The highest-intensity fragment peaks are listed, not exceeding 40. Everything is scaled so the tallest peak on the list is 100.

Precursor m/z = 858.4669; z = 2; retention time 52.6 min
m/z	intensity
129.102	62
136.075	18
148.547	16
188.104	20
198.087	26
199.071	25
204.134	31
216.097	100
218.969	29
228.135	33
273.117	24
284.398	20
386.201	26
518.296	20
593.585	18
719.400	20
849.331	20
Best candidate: NTGLTNLNGISLNTVGK
Probability correct: 0.90
Mods: none
Chemical formula: C72H126N22O26
Theoretical neutral mass: 1714.9214 Da
Intensity explained: 72%
Labelled peaks: y(1)-H2O 129.10, a(2) 188.10, b(2)-H2O 198.09, b(2)-NH3 199.07, y(2) 204.13, b(2) 216.10, internal-NL 228.14, b(3) 273.12, b(4) 386.20, y(5) 518.30

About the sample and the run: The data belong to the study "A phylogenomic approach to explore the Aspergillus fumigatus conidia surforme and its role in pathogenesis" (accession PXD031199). Conditions of this sample: material: conidial surface peptides (trypsin shaving); medium: potato dextrose agar. Digested with trypsin. Instrument of acquisition: Q Exactive HF.